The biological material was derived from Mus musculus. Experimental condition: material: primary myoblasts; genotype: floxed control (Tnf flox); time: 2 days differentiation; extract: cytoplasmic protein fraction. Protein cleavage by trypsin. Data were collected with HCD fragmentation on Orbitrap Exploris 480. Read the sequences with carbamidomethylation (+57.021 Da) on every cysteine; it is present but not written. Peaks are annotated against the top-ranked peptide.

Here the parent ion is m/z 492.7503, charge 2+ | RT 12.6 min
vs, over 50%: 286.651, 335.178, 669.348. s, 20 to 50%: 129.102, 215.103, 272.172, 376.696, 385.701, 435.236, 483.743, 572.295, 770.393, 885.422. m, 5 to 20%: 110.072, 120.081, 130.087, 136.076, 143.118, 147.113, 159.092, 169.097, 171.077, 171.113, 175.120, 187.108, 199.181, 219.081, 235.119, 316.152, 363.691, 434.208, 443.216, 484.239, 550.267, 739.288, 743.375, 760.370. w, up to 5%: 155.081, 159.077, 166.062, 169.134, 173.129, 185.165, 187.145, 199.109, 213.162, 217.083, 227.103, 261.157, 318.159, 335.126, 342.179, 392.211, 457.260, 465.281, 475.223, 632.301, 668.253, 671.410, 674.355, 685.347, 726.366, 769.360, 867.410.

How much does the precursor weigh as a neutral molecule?
M = (m/z − 1.00728) × 2 = 983.486 Da.

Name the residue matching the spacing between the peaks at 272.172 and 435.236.
The two peaks differ by 163.064; this matches tyrosine (Y), residue mass 163.063.

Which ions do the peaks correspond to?
y1 (175.120), y2 (272.172), y3 (435.236), y4 (572.295), y4^2+ (286.651), y5 (669.348), y5^2+ (335.178), y6 (770.393), y6^2+ (385.701), y7 (885.422), y7^2+ (443.216), b2 (215.103), b3 (316.152), b5 (550.267), y6-H2O^2+ (376.696), y7-H2O (867.410), y7-H2O^2+ (434.208), a2 (187.108), precursor-H2O^2+ (483.743), precursor-NH3^2+ (484.239), internal-TP-CO (171.113), internal-TP (199.109), internal-DT (217.083), internal-PH (235.119), H immonium (110.072), Y immonium (136.076)

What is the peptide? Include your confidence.
1. VDTPHYPR, probability 99%